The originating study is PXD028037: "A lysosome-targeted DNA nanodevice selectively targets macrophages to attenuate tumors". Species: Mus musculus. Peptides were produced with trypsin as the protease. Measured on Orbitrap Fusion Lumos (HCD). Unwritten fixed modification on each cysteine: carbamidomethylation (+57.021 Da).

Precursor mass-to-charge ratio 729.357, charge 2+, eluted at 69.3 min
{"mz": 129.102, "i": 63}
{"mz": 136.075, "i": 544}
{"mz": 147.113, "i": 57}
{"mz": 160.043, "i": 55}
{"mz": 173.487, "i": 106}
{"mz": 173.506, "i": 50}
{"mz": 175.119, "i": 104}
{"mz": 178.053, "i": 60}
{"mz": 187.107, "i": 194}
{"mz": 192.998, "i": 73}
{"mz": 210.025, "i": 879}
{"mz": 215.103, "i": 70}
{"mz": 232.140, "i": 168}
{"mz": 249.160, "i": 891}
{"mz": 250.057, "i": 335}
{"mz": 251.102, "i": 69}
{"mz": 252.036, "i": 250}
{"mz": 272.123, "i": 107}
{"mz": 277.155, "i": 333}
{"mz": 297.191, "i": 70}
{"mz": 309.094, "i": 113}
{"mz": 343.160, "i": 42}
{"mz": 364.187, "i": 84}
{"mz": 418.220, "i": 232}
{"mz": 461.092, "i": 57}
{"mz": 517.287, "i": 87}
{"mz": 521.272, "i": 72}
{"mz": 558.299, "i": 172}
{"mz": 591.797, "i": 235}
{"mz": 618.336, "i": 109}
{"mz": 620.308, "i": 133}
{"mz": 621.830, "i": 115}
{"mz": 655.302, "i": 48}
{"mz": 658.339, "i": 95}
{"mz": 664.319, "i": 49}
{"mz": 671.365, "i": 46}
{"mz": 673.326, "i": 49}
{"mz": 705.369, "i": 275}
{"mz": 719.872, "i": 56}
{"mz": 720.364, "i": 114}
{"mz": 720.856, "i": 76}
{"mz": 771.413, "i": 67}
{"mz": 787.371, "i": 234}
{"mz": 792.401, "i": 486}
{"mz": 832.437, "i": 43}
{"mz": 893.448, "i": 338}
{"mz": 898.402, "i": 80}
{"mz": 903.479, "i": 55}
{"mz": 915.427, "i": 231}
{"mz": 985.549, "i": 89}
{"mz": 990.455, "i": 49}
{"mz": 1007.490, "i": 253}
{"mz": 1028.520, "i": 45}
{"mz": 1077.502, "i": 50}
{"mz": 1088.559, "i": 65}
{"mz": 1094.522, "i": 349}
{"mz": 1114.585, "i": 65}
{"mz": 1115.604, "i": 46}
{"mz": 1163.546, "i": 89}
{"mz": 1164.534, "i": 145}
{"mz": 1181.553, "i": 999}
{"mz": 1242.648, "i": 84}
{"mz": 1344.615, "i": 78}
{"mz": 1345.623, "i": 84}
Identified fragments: 1181.553: y11, 249.160: a2, 136.075: Y immonium, 792.401: y7, 1094.522: y10, 893.448: y8, 277.155: b2, 705.369: y6, 1007.490: y9, 418.220: y3, 232.140: y2, 1164.534: y11-NH3, 618.336: y5, 175.119: y1, 1163.546: y11-H2O, 517.287: y4, 1345.623: y12 isotope, 364.187: b3, 1344.615: y12, 251.102: int YS, 1077.502: y10-NH3, 990.455: y9-NH3
Candidate peptides:
* IYSSNTSSTVWGR (99%)
Elemental formula: C63H96N18O22
Theoretical neutral mass: 1456.6947 Da
Matched intensity: 54%
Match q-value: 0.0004
Protein: Cis-aconitate decarboxylase (Acod1, P54987)
Position in protein: 59-71
Taxon: Mus musculus
Observed mass: 1456.699 Da